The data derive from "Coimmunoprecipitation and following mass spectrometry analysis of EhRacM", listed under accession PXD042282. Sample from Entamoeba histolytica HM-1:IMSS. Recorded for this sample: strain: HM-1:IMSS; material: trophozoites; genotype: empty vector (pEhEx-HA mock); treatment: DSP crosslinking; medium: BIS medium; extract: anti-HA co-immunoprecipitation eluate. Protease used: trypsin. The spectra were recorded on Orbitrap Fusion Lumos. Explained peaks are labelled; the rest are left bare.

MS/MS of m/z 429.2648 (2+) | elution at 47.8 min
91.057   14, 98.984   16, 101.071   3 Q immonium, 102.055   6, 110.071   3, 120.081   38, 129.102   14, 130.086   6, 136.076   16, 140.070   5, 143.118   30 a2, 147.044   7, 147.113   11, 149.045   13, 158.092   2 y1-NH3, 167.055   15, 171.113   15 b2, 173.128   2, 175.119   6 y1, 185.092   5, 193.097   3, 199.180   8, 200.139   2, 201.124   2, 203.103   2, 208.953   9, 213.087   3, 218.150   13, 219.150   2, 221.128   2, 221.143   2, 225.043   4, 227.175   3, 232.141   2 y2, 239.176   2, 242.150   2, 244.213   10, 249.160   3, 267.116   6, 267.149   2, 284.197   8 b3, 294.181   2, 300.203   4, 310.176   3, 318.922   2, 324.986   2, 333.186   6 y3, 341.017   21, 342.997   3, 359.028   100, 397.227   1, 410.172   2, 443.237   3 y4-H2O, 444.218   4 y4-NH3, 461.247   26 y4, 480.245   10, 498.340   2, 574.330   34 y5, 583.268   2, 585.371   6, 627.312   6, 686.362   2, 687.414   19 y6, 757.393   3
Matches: {"GLLLQTGR": 0.99}
PTMs: none
Precursor error: +2.3 ppm
Matched intensity: 27%
Bonds covered: 6 of 7
Source protein: Glycogen debranching enzyme, putative (EHI_098360, C4LXB9)
Residues: 1005-1012
Taxon: Entamoeba histolytica
Observed mass: 856.515 Da